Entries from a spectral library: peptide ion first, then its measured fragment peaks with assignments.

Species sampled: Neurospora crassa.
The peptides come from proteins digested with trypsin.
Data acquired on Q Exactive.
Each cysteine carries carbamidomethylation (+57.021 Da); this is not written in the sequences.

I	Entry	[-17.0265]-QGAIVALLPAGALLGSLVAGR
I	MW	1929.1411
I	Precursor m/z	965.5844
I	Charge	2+
mz,Height,Annotation
1181.701,100,y13
452.251,86,b5
523.287,73,b6
353.182,44,b4
325.188,32,a4
424.259,21,a5
1294.787,13,y14
659.386,11,y7
120.081,10,
110.072,10,
129.103,10,
1295.771,9,
184.074,8,
1478.876,8,y16
636.364,7,b7
136.076,6,
410.240,4,int. PAGAL
284.197,4,int. AIV
1407.860,4,y15
226.120,4,int. PAG
175.119,3,y1
1084.638,3,y12
157.134,3,
1013.609,3,y11
303.179,3,y3
171.114,2,int. VA
772.461,2,y8
1296.790,2,
173.129,2,int. SL-CO
129.067,2,int. GA
1163.659,2,
130.086,2,
297.156,2,int. PAGA
186.089,2,
602.286,2,
240.136,2,
688.356,2,
228.134,2,int. VAG
201.125,2,int. SL
232.142,2,y2
102.056,2,
230.114,2,
213.161,2,int. IV
169.097,2,int. PA
349.895,2,
243.134,1,
153.453,1,
Confidence: 90%

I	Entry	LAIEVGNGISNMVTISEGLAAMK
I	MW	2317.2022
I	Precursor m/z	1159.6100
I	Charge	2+
mz,Height,Annotation
185.129,100,b2
806.409,94,y8
243.134,63,int. IE
262.119,63,
1020.543,58,y10
427.257,54,b4
298.213,50,b3
590.334,50,y6
314.172,50,int. AIE
420.229,44,y4
157.134,40,a2
349.190,35,y3
120.081,35,
129.102,35,y1-H2O
147.113,34,y1
413.244,34,
278.154,28,y2
342.205,28,int. IEV
375.204,27,
719.380,26,y7
1451.724,24,y14
1119.612,23,y11
253.191,23,
399.263,21,a4
919.499,21,y9
215.140,20,int. TI
297.155,16,
201.125,16,int. IS
183.114,15,int. IS-H2O
737.380,15,b8-NH3
242.150,14,int. GLA
439.193,14,
396.229,13,
229.119,13,int. EV
324.193,13,int. IEV-H2O
313.187,12,int. GLAA
511.254,12,
110.072,11,
424.219,11,
754.401,11,
440.212,10,
172.072,10,int. GN
333.122,10,int. SNM
325.150,10,
284.198,10,
130.087,10,y1-NH3
229.094,10,int. GNG
680.358,10,b7-NH3
955.494,10,
211.144,10,
184.073,10,int. SN-H2O
624.302,10,
533.313,10,y5
529.256,9,
1250.637,9,
183.150,9,
245.092,9,
998.576,9,
552.277,9,
385.244,9,
553.270,9,
954.486,9,
507.254,9,
202.082,9,int. SN
Confidence: 99%